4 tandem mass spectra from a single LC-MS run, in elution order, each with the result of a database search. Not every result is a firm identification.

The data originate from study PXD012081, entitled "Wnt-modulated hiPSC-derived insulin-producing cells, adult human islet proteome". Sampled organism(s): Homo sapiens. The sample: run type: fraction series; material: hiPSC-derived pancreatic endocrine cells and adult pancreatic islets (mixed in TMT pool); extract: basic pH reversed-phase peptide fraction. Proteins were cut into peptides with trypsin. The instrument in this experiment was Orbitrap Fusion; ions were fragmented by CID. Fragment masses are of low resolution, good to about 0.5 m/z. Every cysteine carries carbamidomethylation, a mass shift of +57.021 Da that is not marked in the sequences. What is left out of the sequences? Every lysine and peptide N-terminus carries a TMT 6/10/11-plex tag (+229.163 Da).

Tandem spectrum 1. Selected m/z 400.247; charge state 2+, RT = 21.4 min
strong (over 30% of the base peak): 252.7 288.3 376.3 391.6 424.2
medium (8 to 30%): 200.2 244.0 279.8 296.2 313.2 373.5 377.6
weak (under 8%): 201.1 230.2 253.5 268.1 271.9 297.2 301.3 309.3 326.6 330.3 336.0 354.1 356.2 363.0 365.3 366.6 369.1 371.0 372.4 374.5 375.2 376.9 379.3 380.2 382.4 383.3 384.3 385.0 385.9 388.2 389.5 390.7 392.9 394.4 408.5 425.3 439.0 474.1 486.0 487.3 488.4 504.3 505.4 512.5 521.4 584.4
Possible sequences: unidentified

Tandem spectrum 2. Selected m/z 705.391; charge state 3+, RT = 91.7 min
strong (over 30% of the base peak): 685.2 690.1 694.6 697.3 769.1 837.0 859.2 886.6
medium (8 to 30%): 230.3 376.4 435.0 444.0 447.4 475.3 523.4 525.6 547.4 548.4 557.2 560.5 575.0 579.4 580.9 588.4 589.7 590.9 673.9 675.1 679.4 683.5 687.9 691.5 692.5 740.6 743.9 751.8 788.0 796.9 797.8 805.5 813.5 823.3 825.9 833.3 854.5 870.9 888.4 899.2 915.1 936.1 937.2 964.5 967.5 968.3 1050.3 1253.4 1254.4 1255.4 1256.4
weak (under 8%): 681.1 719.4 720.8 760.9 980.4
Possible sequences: unassigned

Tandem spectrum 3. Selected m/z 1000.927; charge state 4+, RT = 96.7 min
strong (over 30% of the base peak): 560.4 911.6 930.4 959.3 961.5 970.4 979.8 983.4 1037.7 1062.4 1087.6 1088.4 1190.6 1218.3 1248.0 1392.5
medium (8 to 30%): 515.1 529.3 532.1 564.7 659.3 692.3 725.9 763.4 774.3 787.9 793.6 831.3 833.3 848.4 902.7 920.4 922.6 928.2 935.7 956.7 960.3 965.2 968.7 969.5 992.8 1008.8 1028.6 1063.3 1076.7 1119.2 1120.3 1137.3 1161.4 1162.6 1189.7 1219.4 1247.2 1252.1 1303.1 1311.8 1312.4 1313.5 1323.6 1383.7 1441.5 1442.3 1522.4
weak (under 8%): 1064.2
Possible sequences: unidentified

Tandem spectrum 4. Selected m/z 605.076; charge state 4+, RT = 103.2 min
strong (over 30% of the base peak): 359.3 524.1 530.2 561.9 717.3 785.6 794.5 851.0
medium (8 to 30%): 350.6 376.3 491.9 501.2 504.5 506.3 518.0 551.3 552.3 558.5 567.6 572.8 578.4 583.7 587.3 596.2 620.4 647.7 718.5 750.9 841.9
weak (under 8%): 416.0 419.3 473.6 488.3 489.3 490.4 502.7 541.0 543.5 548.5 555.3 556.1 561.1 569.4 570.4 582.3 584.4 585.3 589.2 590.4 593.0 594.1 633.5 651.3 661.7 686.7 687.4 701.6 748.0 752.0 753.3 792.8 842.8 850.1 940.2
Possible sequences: unidentified